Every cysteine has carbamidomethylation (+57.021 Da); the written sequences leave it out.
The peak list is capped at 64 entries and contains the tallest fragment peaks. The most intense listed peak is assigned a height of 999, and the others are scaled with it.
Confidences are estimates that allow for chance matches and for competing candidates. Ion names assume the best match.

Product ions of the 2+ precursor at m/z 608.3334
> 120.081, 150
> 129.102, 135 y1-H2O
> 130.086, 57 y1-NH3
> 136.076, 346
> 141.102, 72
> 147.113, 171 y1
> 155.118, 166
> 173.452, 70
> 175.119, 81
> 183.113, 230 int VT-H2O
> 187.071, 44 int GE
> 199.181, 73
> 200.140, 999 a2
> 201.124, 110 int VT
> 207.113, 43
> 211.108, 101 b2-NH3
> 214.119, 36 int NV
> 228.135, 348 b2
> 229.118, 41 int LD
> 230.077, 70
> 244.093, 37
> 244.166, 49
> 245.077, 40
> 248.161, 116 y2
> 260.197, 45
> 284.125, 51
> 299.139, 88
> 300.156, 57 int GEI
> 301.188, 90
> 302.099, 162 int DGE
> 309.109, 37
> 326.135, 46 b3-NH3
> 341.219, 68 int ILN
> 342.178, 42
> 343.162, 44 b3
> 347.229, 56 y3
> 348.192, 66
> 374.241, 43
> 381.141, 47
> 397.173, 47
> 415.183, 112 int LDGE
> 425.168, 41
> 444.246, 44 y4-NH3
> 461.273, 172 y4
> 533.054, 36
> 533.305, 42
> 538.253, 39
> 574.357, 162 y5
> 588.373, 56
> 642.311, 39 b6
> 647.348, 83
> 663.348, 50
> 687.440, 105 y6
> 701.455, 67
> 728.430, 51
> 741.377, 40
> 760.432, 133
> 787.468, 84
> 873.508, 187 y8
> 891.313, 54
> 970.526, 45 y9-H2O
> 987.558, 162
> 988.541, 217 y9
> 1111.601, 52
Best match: NLDGEILNVTK - high, 99%
Mass error: +1.3 ppm
Backbone bonds with an ion: 8 of 10
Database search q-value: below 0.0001
Protein: phosphoserine phosphatase (HMPREF0397_1812, D5RF54)
Location: 90-100
Organism: Fusobacterium nucleatum
Neutral mass: 1214.652 Da

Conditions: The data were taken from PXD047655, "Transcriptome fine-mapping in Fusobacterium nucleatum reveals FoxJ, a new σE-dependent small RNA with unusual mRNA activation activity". Biological source: Fusobacterium nucleatum subsp. nucleatum ATCC 23726. Experimental condition: strain: ATCC 23726; material: cells; genome: NZ_CP028109.1. Peptides were produced with trypsin as the protease. These are HCD spectra acquired on Orbitrap Fusion.